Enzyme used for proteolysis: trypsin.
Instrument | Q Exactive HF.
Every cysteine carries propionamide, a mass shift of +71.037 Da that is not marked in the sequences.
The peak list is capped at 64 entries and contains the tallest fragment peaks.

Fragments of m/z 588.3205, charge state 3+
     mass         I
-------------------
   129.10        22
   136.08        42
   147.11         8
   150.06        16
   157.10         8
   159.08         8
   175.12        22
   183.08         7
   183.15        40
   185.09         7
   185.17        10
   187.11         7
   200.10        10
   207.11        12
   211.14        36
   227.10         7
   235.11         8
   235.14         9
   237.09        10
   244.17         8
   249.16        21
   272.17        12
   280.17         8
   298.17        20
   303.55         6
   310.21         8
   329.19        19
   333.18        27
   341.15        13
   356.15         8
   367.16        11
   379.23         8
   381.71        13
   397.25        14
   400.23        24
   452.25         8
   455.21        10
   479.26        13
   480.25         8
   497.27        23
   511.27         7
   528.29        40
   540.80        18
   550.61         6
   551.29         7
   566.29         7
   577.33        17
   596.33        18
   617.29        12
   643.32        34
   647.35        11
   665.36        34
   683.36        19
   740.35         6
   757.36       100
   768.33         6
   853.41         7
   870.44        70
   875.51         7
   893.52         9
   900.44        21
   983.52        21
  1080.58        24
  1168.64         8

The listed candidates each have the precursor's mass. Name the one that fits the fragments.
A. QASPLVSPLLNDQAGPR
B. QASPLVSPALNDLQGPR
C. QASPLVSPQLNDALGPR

Best fit: A
Count the b and y ions that match: 16 for A, 10 for B and 10 for C.

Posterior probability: 99%
Assigned peaks: 157.10 [int SP-CO]; 159.08 [int AS]; 175.12 [y1]; 183.08 [b2-NH3]; 183.15 [int PL-CO]; 185.09 [int SP]; 187.11 [int VS]; 200.10 [b2]; 211.14 [int PL]; 272.17 [y2]; 280.17 [int SPL-H2O]; 298.17 [int SPL]; 310.21 [int PLV]; 329.19 [y3]; 367.16 [b4-NH3]; 397.25 [int SPLV]; 400.23 [y4]; 479.26 [b5-H2O]; 480.25 [b5-NH3]; 497.27 [b5]; 511.27 [y5-NH3]; 528.29 [y5]; 540.80 [y10++]; 596.33 [b6]; 643.32 [y6]; 665.36 [b7-H2O]; 683.36 [b7]; 740.35 [y7-NH3]; 757.36 [y7]; 853.41 [y8-NH3]; 870.44 [y8]; 875.51 [b9-H2O]; 893.52 [b9]; 983.52 [y9]; 1080.58 [y10]